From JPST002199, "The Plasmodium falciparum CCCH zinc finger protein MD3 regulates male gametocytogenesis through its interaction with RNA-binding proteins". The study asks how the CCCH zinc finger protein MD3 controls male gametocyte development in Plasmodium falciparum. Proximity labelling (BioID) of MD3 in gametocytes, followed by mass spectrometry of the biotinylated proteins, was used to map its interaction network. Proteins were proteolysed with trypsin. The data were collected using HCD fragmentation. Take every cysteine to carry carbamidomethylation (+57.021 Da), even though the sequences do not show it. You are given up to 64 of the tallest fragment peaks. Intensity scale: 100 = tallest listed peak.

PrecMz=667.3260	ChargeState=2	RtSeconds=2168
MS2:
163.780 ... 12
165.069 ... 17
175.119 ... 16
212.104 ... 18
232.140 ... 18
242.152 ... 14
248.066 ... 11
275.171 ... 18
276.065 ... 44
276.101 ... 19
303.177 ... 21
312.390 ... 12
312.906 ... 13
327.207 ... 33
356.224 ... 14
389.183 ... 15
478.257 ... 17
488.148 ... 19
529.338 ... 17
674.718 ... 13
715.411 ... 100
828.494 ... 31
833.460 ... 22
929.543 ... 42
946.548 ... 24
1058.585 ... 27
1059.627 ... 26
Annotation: y1 at 175.12 | y2 at 232.14 | y3 at 303.18 | y7 at 715.41 | y8 at 828.49 | y9 at 929.54 | y10 at 1058.59 | b2 at 276.07 | b4-H2O at 488.15 | a2 at 248.07
Peptide: DCETLGEILAGR, 99%
Modified residues: only the fixed ones
Elemental formula: C54H92N16O21S
Precursor mass error: +2.3 ppm
Intensity explained: 52%
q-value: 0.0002
Probable co-eluting peptide: M[Oxidation]QLLEIITTEK (2+), giving b2 at 276.10 | b3 at 389.18 | y7 at 833.46 | y8 at 946.55 | y9 at 1059.63